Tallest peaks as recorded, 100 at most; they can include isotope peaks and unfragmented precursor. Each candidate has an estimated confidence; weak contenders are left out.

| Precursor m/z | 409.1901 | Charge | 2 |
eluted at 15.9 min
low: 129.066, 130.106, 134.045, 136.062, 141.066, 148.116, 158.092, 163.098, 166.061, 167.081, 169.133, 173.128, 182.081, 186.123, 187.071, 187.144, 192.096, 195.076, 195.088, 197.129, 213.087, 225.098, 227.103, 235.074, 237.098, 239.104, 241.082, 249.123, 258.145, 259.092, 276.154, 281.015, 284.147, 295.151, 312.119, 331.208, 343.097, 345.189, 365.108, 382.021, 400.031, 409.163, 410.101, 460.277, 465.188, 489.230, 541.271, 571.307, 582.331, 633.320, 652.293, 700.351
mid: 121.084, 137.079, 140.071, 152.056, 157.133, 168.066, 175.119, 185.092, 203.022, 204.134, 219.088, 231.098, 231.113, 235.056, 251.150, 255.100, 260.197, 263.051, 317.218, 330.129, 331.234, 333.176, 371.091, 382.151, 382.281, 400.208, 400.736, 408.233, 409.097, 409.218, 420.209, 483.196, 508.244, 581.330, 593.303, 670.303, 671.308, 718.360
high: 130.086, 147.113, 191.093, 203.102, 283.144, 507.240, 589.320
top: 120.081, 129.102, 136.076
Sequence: FYSSGEK
Conf.: near certain, 99%
PTMs: none; Elemental formula: C37H52N8O13; Calculated monoisotopic mass: 816.3654 Da; Precursor error: +0.3 ppm; Share of listed intensity explained: 45%; Backbone bonds with an ion: 6 of 6; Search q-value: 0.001
Identified fragments: 147.113 y1, 276.154 y2, 333.176 y3, 420.209 y4, 507.240 y5, 670.303 y6, 129.102 y1-H2O, 130.086 y1-NH3, 258.145 y2-H2O, 489.230 y5-H2O, 652.293 y6-H2O, 283.144 a2, 120.081 imm(F), 136.076 imm(Y), 121.084 imm(F) isotope, 130.106 y1-H2O isotope, 137.079 imm(Y) isotope, 148.116 y1 isotope, 284.147 a2 isotope, 508.244 y5 isotope, 671.308 y6 isotope

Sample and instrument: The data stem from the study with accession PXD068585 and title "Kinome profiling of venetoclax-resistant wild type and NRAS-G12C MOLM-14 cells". The sample material stems from Homo sapiens. The study asks how acute myeloid leukemia cells become resistant to venetoclax and gilteritinib, with RAS pathway stimulation as the suspected cause. Kinome profiling by multiplexed kinase inhibitor bead enrichment compared MOLM-14 cells with wild type or G12C-mutant NRAS, either treatment-naive or venetoclax resistant. Sample details: strain: MOLM-14; material: cells; genotype: NRAS G12C; extract: multiplexed kinase inhibitor bead enrichment. The proteins were cleaved with trypsin. For these measurements the instrument was Q Exactive HF and fragmentation was done by HCD.